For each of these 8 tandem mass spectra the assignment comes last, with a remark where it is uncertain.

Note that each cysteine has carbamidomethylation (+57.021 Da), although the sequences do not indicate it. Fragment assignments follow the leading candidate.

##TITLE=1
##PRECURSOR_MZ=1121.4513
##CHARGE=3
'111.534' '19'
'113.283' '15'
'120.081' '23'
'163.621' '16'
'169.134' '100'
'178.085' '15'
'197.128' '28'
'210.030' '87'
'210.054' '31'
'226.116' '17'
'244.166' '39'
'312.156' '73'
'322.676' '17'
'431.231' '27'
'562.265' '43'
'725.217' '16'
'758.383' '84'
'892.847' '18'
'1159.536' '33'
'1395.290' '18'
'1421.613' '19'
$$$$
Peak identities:
244.17,y2
562.27,y5
758.38,y7
1159.54,y11
1421.61,y13
312.16,int(PVD)
120.08,imm. F
Top candidate: M(+15.99)EFDFGQNDDDNDGEPVDFSGQEPVGTCPK, 60%

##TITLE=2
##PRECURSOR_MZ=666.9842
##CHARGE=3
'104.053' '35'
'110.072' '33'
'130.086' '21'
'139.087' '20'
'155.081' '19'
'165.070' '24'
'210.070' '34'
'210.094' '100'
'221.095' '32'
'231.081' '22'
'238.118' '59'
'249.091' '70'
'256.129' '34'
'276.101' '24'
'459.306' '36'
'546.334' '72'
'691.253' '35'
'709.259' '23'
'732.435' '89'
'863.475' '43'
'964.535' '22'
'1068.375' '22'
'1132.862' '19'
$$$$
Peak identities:
459.31,y4
546.33,y5
732.44,y7
863.48,y8
964.54,y9
249.09,b2
709.26,b7
130.09,y1-NH3
231.08,b2-H2O
691.25,b7-H2O
221.10,a2
155.08,int(PG)
238.12,int(PGT-H2O)
256.13,int(PGT)
276.10,int(M(+15.99)Q)
104.05,imm. M
Top candidate: M(+15.99)TM(+15.99)QGGAPGTATMSVSGVRK, 90%
Cleavages seen: 7 of 19
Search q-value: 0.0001

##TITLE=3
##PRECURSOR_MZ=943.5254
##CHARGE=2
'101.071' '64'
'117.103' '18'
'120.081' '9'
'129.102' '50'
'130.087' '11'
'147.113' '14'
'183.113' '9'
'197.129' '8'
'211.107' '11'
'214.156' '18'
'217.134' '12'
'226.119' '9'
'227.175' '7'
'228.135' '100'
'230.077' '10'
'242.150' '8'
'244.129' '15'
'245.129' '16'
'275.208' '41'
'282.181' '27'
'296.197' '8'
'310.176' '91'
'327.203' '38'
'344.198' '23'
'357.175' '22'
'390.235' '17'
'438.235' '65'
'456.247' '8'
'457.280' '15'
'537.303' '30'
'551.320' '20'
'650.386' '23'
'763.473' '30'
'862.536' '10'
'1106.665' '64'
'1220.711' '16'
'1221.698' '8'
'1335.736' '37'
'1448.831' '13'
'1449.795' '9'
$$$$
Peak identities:
147.11,y1
275.21,y2
390.24,y3
537.30,y4
650.39,y5
763.47,y6
862.54,y7
1106.67,y9
1220.71,y10
1335.74,y11
1448.83,y12
211.11,b2
310.18,b3
438.24,b4
551.32,b5
129.10,y1-H2O
130.09,y1-NH3
183.11,a2
282.18,a3
214.16,int(QL-CO)
217.13,int(PF-CO)
227.18,int(LL)
228.14,int(VQ)
230.08,int(DN)
242.15,int(QL)
244.13,int(DK)
245.13,int(PF)
327.20,int(VVQ)
344.20,int(PFV)
357.18,int(QLD)
456.25,int(VQLD)
457.28,int(PFVL)
101.07,imm. Q
120.08,imm. F
Top candidate: (-17.03)-QVVQLDNPFVLLFDKK, 99%
Cleavages seen: 13 of 15
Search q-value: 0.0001

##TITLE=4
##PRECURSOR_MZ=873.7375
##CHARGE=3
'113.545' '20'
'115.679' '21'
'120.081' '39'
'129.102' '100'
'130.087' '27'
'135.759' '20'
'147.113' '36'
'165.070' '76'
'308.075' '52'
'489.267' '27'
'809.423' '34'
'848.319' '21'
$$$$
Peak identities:
147.11,y1
489.27,y5
308.08,b2
129.10,y1-H2O
130.09,y1-NH3
120.08,imm. F
Top candidate: M(+15.99)CSFM(+15.99)SDDKLDALVDELKAEAAK, 60%

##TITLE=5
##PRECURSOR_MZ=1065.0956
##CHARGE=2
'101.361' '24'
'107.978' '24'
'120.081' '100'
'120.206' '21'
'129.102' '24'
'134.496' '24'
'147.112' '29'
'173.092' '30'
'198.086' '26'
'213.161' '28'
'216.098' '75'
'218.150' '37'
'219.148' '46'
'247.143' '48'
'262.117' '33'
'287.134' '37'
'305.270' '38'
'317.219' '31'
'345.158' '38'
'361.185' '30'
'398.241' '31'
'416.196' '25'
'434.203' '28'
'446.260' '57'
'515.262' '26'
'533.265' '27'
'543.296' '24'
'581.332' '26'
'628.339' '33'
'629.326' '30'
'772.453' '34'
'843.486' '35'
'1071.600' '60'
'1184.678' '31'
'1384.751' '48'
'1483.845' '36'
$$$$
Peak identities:
147.11,y1
218.15,y2
317.22,y3
446.26,y4
772.45,y7
843.49,y8
1071.60,y10
1184.68,y11
1384.75,y13
1483.85,y14
247.14,b2
361.19,b3
533.27,b5
129.10,y1-H2O
515.26,b5-H2O
628.34,b6-H2O
629.33,b6-NH3
219.15,a2
173.09,int(TA)
198.09,int(NT-H2O)
216.10,int(NT)
262.12,int(FN)
287.13,int(NTA)
398.24,int(VANL)
434.20,int(FNTA)
120.08,imm. F
Top candidate: VFNTALVEALEVANLVEVAK, 99%
Cleavages seen: 13 of 19
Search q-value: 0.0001

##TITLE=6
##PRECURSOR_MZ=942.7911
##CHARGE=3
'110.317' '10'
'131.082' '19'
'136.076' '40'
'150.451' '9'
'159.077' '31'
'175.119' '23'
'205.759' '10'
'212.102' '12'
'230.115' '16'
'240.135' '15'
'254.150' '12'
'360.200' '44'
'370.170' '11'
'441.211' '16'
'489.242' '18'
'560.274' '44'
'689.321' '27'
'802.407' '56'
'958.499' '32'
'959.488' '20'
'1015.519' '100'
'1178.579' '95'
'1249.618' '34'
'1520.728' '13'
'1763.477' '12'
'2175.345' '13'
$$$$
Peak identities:
175.12,y1
360.20,y3
489.24,y4
560.27,y5
689.32,y6
802.41,y7
958.50,y9
1015.52,y10
1178.58,y11
1249.62,y12
159.08,b2
230.12,b3
212.10,b3-H2O
370.17,b5-H2O
441.21,b6-H2O
131.08,a2
136.08,imm. Y
Top candidate: SAAGTASGMLDSSAVGTLAYGGVIEAEGQR, 90%
Cleavages seen: 12 of 29
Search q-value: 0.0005

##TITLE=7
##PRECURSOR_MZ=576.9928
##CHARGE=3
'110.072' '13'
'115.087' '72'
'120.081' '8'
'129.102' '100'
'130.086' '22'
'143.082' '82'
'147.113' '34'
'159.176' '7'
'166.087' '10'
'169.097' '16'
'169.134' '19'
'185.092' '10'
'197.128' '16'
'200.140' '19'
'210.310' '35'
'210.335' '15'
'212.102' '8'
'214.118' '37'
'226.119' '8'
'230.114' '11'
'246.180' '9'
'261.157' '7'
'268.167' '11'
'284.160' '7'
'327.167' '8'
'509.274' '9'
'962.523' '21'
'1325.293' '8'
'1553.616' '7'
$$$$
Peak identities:
147.11,y1
261.16,y2
509.27,y4
962.52,y8
143.08,b2
214.12,b3
129.10,y1-H2O
130.09,y1-NH3
115.09,a2
169.13,int(PV-CO)
185.09,int(SP)
197.13,int(PV)
200.14,int(AK)
212.10,int(AAS-H2O)
230.11,int(AAS)
268.17,int(PVA)
284.16,int(SPV)
327.17,int(AASP)
120.08,imm. F
Top candidate: AAAASPVAKPLKDTFNK, 90%
Cleavages seen: 6 of 16
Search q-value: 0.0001

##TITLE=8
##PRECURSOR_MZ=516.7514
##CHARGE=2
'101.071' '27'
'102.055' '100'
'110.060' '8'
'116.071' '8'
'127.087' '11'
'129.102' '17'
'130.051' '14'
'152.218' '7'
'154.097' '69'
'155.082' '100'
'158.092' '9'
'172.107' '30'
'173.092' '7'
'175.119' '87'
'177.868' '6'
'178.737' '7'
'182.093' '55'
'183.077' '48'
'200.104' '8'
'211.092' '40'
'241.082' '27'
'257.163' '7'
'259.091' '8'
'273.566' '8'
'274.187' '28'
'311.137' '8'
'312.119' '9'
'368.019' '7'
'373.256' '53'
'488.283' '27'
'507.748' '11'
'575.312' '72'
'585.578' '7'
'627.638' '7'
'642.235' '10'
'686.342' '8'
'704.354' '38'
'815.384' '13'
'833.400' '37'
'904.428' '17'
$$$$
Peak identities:
175.12,y1
274.19,y2
373.26,y3
488.28,y4
575.31,y5
704.35,y6
833.40,y7
904.43,y8
200.10,b2
158.09,y1-NH3
257.16,y2-NH3
686.34,y6-H2O
815.38,y7-H2O
182.09,b2-H2O
183.08,b2-NH3
311.14,b3-H2O
312.12,b3-NH3
642.24,b6-H2O
101.07,a1
172.11,a2
507.75,p-H2O++
241.08,int(EE-H2O)
259.09,int(EE)
102.06,imm. E
Top candidate: QAEESDVVR, 99%
Cleavages seen: 8 of 8
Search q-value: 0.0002

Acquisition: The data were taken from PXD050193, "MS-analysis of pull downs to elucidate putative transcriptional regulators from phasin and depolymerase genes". The sample analysed here came from Cupriavidus necator H16. The peptides result from digestion with trypsin. The spectra were recorded on Q Exactive HF. Multiply charged fragments may be listed at their singly charged m/z, since the data were charge-deconvoluted.